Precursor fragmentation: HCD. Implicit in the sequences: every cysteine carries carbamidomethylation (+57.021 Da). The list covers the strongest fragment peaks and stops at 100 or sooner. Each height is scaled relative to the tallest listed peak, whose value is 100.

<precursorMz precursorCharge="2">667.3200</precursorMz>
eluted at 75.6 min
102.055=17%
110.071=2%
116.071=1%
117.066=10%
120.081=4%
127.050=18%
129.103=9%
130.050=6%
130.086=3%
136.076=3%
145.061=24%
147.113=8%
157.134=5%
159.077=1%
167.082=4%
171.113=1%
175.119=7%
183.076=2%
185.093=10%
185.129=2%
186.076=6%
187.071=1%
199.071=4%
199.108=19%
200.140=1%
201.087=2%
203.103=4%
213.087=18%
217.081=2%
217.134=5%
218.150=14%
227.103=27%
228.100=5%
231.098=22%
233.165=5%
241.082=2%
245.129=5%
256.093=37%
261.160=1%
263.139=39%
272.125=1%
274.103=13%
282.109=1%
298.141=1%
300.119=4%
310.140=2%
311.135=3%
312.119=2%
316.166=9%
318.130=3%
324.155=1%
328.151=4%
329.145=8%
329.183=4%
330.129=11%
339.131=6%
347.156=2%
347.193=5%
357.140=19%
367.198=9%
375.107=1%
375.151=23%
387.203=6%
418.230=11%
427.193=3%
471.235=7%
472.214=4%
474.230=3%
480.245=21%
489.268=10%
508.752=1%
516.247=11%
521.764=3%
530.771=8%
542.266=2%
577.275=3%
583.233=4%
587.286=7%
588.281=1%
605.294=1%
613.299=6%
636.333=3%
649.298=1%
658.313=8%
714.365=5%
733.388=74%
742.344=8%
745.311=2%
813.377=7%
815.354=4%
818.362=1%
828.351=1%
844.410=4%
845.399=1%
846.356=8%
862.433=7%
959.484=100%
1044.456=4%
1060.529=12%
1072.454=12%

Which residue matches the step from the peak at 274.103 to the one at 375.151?
The interval measures 101.048 and matches threonine (T), residue mass 101.048.

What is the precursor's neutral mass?
Applying (m/z − 1.00728) × 2 yields 1332.625 Da.

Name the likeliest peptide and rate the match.
GSETPEPFAAEAK, very strong

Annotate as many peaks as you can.
959.484 y9, 733.388 y7, 256.093 b3-H2O, 227.103 int. PE, 145.061 b2, 375.151 b4, 231.098 int. ET, 480.245 y9²⁺, 199.108 int. TP, 357.140 b4-H2O, 213.087 int. ET-H2O, 127.050 b2-H2O, 102.055 immonium E, 218.150 y2, 274.103 b3, 1060.529 y10, 418.230 y4, 516.247 int. PFAAE, 117.066 a2, 489.268 y5, 129.103 y1-H2O, 316.166 int. PFA, 367.198 y7²⁺, 530.771 y10²⁺, 147.113 y1, 658.313 prec-H2O²⁺, 587.286 int. PFAAEA, 862.433 y8, 471.235 y9-H2O²⁺, 387.203 int. PFAA, 613.299 int. PEPFAA, 347.193 y3, 217.134 int. PF-CO, 245.129 int. PF, 120.081 immonium F, 203.103 int. ET-CO, 329.183 y3-H2O, 300.119 int. SET-H2O, 328.151 int. ETP, 199.071 int. SE-H2O, 583.233 b6-H2O, 636.333 y6, 521.764 y10-H2O²⁺, 318.130 int. SET, 130.086 y1-NH3, 217.081 int. SE, 201.087 int. AE, 310.140 int. ETP-H2O, 183.076 int. AE-H2O, 347.156 a4, 324.155 int. PEP, 845.399 y8-NH3, 272.125 int. AAE, 171.113 int. TP-CO, 200.140 y2-H2O

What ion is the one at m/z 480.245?
m/z 480.245: y9²⁺, the last 9 residues (PEPFAAEAK), charge 2+.

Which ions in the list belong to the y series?
y1, y2, y3, y4, y5, y6, y7, y8, y9 and y10.

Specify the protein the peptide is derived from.
Staphylococcal nuclease domain-containing protein 1 (SND1, Q7KZF4), residues 237 to 249.

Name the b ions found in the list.
b2, b3 and b4.